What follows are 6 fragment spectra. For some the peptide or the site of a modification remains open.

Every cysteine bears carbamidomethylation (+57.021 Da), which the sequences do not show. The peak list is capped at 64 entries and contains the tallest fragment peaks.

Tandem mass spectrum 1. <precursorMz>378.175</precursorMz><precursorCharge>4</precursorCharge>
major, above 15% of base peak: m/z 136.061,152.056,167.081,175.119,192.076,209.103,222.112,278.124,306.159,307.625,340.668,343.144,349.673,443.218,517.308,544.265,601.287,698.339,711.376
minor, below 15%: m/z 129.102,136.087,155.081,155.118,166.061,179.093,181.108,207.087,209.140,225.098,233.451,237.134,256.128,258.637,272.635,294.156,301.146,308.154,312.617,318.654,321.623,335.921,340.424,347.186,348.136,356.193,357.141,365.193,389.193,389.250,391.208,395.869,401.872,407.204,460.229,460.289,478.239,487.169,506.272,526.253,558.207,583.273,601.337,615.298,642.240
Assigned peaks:
ion	m/z
y6(2+)	349.673
y5	601.287
y2	306.159
y6	698.339
y6-18(2+)	340.668
y3	443.218
b2	209.103
y4	544.265
y1	175.119
y3(2+)	222.112
b3-98	278.124
b6-18(2+)	348.136
int HV-28	209.140
int PG	155.081
y4(2+)	272.635
a2	181.108
b6-98	615.298
int SH	225.098
b6(2+)	357.141
y4-18	526.253
b5-98	478.239
b4-98	391.208
b5-18	558.207
y5(2+)	301.146
int SH-18	207.087
int HV	237.134
b6-98(2+)	308.154
y5-18	583.273
int PGT	256.128
y6(3+)	233.451
Candidates:
#1 AHS(ph)ISHVPGTHMR: probable, 90%
#2 AHSIS(ph)HVPGTHMR: unlikely, 10%
Positional isomers that this scan does not fully resolve.
PTMs: phosphorylation on S3
Molecular formula: C60H97N22O20PS

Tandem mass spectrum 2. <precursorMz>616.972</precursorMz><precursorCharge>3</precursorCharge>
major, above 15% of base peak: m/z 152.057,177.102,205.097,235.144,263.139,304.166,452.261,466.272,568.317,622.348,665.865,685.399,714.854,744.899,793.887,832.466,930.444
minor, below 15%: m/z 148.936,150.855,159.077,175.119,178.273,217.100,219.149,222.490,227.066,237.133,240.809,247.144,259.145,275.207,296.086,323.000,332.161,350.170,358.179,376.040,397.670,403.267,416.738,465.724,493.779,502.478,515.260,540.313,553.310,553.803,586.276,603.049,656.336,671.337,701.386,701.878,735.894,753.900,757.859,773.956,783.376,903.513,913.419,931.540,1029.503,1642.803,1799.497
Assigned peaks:
ion	m/z
y8(2+)	452.261
a2	235.144
y15-98(2+)	744.899
y15(2+)	793.887
y13-98(2+)	665.865
b2	263.139
y12-98(2+)	622.348
y13(2+)	714.854
y5	553.310
y12(2+)	671.337
y14-98(2+)	701.386
y8	903.513
b3-18	332.161
y14-98(2+) iso1	701.878
b3	350.170
y9-98(2+)	493.779
y1	175.119
int SA	159.077
Candidates:
#1 YVSASGSIT(ph)PPRPPPSR: probable, 95%
PTMs: phosphorylation on T9
Molecular formula: C78H126N23O27P

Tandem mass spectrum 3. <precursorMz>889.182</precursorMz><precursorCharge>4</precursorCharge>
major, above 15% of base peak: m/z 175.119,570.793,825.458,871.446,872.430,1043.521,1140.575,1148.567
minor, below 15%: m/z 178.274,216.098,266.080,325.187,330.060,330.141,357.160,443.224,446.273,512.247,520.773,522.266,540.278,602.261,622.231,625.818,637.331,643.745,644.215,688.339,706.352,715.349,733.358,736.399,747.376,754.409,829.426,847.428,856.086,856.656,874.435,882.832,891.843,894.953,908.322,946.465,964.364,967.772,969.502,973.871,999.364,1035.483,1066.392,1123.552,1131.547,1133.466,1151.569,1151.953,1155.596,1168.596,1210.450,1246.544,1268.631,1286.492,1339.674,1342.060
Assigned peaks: nothing assigned
Candidates: no reliable match

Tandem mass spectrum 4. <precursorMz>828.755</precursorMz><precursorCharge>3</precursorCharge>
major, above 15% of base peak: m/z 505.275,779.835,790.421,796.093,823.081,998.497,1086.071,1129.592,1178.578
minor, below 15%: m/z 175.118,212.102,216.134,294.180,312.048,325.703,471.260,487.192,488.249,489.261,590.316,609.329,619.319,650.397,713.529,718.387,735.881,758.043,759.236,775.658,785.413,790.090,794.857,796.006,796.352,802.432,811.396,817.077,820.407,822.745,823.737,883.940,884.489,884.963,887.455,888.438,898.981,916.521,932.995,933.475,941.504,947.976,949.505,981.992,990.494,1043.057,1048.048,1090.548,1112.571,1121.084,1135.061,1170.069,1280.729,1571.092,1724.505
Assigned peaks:
ion	m/z
precursor-98(3+)	796.093
y4	505.275
precursor-17(3+)	823.081
y21(2+)	1178.578
y21-98(2+)	1129.592
y17(2+)	998.497
y20-98(2+)	1086.071
y17-98(2+)	949.505
y20(2+)	1135.061
y5	619.319
precursor-18(3+)	822.745
b18(2+)	990.494
b18-98(2+)	941.504
b14-98(2+)	735.881
y4-17	488.249
b9	933.475
y16-98(2+)	898.981
y21-17(2+)	1170.069
y2	294.180
b11(2+)	609.329
b15-98(2+)	785.413
b2	216.134
int NP	212.102
b17-98(2+)	884.489
b5	489.261
y8	916.521
b8	820.407
b16(2+)	883.940
b18-17(2+)	981.992
y6	718.387
y16(2+)	947.976
y15-18(2+)	888.438
b5-18	471.260
b6	590.316
Candidates:
#1 KSSSVTTELQRPSS(ph)VVVNPNFK: possible, 55%
#2 KSSSVTTELQRPS(ph)SVVVNPNFK: possible, 40%
Positional isomers that this scan does not fully resolve.

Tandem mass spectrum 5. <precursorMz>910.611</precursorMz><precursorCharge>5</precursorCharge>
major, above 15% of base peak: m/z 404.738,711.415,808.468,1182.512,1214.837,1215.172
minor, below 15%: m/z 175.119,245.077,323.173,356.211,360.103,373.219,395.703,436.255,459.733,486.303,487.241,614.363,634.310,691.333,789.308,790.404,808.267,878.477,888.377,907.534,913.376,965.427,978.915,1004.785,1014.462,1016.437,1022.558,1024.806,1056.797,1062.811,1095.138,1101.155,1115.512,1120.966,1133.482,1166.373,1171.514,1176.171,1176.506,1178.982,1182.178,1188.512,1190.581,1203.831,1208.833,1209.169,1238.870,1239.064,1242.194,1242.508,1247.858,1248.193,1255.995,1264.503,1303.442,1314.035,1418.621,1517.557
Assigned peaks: nothing assigned
Candidates: unidentified

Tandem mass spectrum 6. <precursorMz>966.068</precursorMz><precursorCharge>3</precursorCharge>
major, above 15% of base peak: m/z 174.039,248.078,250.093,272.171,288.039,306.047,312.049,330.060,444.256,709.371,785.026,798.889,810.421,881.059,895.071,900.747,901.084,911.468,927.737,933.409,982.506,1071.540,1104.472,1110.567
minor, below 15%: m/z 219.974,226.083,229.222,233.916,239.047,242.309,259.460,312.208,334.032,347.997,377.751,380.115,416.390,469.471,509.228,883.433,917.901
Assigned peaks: nothing assigned
Candidates: unidentified

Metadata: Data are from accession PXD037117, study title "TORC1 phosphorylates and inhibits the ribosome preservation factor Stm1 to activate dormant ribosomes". Species listed for the study: Saccharomyces cerevisiae and Homo sapiens. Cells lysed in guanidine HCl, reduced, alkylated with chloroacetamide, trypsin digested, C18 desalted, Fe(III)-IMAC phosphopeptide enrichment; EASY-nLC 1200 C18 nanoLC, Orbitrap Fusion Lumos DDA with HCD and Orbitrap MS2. Acquired on Orbitrap Fusion Lumos.